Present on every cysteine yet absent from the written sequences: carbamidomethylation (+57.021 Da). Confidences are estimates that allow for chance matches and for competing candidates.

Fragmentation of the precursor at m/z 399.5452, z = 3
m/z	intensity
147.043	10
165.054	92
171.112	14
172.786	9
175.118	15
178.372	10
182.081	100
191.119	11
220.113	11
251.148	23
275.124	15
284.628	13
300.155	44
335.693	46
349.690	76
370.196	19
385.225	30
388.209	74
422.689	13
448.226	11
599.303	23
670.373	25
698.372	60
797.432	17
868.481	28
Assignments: y1 182.08; b6^2 349.69; b3 388.21; b6 698.37; b5^2 300.16; b8 868.48; a6 670.37; b5 599.30; b2 251.15; b3-H2O 370.20; b7 797.43; int. HH 275.12; int. VA 171.11; int. HPNV 448.23
Match: LHHPNVVAFY - confident
Modifications: none
Elemental formula: C58H81N15O13
Calculated monoisotopic mass: 1195.6138 Da
Precursor error: -0.0 ppm
Cleavages seen: 7 of 9
Measured neutral mass: 1195.614 Da
Termini: one end was not made by the enzyme
Stretches of unproven order: L1-H2, P4-N5

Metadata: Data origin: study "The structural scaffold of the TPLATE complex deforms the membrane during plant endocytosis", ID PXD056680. The sample derives from Arabidopsis thaliana. Cleaved with trypsin.